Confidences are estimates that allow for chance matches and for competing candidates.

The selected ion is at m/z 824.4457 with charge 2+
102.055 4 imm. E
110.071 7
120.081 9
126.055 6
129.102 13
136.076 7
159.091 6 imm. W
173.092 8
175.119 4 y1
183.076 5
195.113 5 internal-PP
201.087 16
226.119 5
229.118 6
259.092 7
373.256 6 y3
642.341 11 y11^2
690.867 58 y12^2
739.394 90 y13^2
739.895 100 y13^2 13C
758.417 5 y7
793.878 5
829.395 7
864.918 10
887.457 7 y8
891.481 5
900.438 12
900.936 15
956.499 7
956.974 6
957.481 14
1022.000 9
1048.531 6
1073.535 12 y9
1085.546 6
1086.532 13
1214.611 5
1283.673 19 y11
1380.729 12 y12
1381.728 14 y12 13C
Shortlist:
  VAPPPIWEQAADVVR (prob. 99%)
Monoisotopic mass: 1646.8780 Da
Bond coverage: 8 of 14
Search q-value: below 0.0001
Taxon: Akkermansia muciniphila
Neutral mass: 1646.877 Da
Stretches of unproven order: V1-A2, P5-I6, Q9-D12

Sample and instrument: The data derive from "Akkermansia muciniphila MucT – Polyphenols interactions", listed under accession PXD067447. The sample is from Akkermansia muciniphila ATCC BAA-835. Sample conditions: strain: MucT (ATCC BAA-835); material: cells; medium: basal medium; treatment: vehicle control; time: 12 h. Enzyme: trypsin. Instrument = Orbitrap Exploris 480; fragmentation = HCD.